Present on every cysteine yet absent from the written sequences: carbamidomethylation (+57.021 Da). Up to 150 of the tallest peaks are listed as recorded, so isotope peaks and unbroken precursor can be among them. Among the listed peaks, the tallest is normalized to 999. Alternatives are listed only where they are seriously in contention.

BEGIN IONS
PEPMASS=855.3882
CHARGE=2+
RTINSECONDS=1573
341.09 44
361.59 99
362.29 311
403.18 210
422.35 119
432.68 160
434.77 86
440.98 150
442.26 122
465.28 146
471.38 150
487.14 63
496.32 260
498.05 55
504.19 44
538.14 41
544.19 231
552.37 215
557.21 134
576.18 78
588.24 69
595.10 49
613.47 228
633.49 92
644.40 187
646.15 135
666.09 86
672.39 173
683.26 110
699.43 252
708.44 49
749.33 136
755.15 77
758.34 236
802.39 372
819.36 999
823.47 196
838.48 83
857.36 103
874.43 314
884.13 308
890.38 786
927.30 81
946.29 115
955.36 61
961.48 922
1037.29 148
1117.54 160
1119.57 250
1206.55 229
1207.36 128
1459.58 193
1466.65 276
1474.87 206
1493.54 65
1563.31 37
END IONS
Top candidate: SSNNTSGTAAADGSAAEAK
Conf.: secure, 99%
PTMs: none; Molecular formula: C65H108N22O32; Error: +6.9 ppm; Cleavages seen: 8 of 18; Neutral mass: 1708.762 Da; Order taken from the database: S1-N4, G7-T8, A11-D12, S14-K19
Interpreted peaks:
403.18 → b4
487.14 → b5-NH3
504.19 → b5
576.18 → y6
633.49 → y7
749.33 → b8
802.39 → b9-H2O or y9-NH3
819.36 → y9
874.43 → b10-NH3
890.38 → y10
961.48 → y11
1117.54 → b13-NH3
1119.57 → y13
1206.55 → y14
1207.36 → y14 isotope

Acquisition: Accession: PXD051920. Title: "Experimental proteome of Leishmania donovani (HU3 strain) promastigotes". Species of origin: Leishmania donovani. Conditions of this sample: strain: HU3; material: promastigote cells; time: mid-logarithmic growth phase; medium: RPMI with 10% fetal bovine serum and hemin. Proteins were digested with trypsin. Acquisition was done on LTQ Orbitrap Velos. MS2 resolution: low (0.5 m/z tolerance).